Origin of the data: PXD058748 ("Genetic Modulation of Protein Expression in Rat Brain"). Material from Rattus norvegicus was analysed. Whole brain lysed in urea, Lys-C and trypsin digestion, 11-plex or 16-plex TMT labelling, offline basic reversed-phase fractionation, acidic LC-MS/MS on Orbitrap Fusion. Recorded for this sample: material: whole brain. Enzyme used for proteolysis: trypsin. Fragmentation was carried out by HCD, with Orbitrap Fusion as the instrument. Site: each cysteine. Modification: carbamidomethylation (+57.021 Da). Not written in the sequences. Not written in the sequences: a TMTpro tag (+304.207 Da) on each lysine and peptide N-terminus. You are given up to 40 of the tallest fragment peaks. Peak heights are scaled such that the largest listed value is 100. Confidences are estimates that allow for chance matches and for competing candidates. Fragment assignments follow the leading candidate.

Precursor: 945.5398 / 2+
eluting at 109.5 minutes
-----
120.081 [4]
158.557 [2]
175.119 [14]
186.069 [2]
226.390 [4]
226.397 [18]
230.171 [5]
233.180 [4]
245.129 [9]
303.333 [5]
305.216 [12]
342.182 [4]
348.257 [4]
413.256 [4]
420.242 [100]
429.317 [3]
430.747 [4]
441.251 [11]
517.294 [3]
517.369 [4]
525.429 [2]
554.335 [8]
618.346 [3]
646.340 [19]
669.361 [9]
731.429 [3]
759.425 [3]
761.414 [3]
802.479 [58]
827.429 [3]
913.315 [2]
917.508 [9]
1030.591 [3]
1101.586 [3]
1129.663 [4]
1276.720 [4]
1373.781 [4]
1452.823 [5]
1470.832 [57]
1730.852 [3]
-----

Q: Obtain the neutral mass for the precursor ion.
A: Using (m/z − 1.00728) × 2, the mass is 1889.065 Da.

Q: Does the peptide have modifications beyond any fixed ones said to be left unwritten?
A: No reportable modification.

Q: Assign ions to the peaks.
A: b1 (420.242), y8 (802.479), y14 (1470.832), y1 (175.119), whole tag (305.216), int. PPFV (441.251), int. PF (245.129), y9 (917.508), int. PPFVLD (669.361), int. PPFVL (554.335), y14-H2O (1452.823), y11 (1129.663), y13 (1373.781), immonium F (120.081), y12 (1276.720), int. PPF (342.182), y10 (1030.591), b2 (517.294), b4 (761.414)

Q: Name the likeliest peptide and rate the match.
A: DPPFVLDASLGVISR, probability 0.99

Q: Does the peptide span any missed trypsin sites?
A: None present.

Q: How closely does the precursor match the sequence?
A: That is an error of +3.6 ppm, since the calculated m/z is 945.5364.

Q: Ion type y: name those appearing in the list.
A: y1, y8, y9, y10, y11, y12, y13 and y14.

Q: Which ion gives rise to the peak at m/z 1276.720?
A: The peak at m/z 1276.720 is assigned to y12, which represents the last 12 residues (FVLDASLGVISR), charge 1+.